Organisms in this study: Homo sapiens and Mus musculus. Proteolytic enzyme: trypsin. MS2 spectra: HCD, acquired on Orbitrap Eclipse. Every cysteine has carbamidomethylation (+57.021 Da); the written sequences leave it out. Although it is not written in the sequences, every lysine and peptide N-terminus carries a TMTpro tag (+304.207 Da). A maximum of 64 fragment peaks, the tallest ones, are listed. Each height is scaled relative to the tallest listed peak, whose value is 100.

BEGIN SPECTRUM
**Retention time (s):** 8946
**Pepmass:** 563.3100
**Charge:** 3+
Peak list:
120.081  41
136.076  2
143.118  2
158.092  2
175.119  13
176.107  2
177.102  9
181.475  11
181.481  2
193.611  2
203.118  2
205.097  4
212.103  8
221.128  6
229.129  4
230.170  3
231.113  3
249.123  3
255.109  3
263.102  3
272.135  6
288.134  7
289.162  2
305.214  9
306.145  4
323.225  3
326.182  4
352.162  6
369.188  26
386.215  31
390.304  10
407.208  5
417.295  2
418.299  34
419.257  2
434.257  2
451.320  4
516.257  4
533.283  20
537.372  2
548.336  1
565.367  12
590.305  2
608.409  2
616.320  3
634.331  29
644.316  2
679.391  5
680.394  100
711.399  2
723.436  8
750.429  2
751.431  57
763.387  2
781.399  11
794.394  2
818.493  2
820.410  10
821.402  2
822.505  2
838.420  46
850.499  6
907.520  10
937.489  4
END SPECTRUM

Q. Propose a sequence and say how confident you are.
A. IFDAVGFTFPNR
Posterior probability: 99%
Not ruled out: none close

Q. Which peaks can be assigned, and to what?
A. immonium F 120.081 | y1-NH3 158.092 | y1 175.119 | internal GF-CO 177.102 | y3 2+ 193.611 | internal GF 205.097 | internal PN 212.103 | internal FT-CO 221.128 | internal FT-H2O 231.113 | internal FT 249.123 | internal FD 263.102 | y2-NH3 272.135 | internal GFT-H2O 288.134 | y2 289.162 | tag ion 305.214 | internal GFT 306.145 | y3-NH3 369.188 | y3 386.215 | a1 390.304 | b1 418.299 | y4-NH3 516.257 | y4 533.283 | a2 537.372 | b2 565.367 | y5-H2O 616.320 | y5 634.331 | b3 680.394 | a4 723.436 | b4 751.431 | y6-H2O 763.387 | y6 781.399 | y7-H2O 820.410 | a5 822.505 | y7 838.420 | b5 850.499 | b6 907.520 | y8 937.489

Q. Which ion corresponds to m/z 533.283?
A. The ion observed at m/z 533.283 is y4. It represents the last 4 residues (FPNR), charge 1+.